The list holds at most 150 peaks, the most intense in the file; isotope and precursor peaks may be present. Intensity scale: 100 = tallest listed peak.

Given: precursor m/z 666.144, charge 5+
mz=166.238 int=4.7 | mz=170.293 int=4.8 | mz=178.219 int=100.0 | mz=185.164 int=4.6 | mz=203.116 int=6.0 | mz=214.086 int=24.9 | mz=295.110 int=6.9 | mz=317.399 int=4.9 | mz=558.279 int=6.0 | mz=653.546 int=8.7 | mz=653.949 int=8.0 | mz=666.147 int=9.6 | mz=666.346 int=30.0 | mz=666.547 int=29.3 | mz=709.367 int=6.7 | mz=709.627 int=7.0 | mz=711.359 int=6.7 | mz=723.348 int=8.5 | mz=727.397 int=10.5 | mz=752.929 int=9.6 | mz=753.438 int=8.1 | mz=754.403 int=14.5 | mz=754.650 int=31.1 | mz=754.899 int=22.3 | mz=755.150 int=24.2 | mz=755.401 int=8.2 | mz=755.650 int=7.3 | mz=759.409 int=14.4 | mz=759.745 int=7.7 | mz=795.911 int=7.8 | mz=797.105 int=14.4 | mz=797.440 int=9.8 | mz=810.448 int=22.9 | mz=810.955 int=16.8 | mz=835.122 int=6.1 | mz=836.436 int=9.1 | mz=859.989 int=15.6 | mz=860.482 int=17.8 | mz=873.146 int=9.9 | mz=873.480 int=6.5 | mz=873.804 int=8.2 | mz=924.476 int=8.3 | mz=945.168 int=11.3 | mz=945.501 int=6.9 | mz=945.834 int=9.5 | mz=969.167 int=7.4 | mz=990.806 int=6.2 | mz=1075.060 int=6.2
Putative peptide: FM(ox)QASEDLLKEHYVDLK(gg)DRPFFAGLVK (55%) / FM(ox)QASEDLLKEHYVDLKDRPFFAGLVK(gg) (35%)
Neutral mass: 3325.684 Da
Marked peaks (best match): 295.110 is b(2), 666.147 is precursor^5, 666.346 is precursor^5 isotope, 666.547 is precursor^5 2nd isotope, 752.929 is y(12)++, 759.409 is y(18)+++, 759.745 is y(18)+++ isotope, 797.105 is y(19)+++, 797.440 is y(19)+++ isotope, 810.448 is y(13)++, 810.955 is y(13)++ isotope, 859.989 is y(14)++, 873.146 is y(21)+++, 873.480 is y(21)+++ isotope, 945.168 is y(23)+++, 945.501 is y(23)+++ isotope, 945.834 is y(23)+++ 2nd isotope

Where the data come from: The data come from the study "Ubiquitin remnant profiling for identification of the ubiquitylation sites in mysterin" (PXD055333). The sample was prepared from Homo sapiens. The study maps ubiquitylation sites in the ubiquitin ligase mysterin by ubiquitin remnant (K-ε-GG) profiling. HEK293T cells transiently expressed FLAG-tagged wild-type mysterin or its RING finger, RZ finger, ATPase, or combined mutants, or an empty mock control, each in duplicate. Proteolysis: trypsin. Mass spectrometer Orbitrap Fusion Lumos, fragmentation HCD.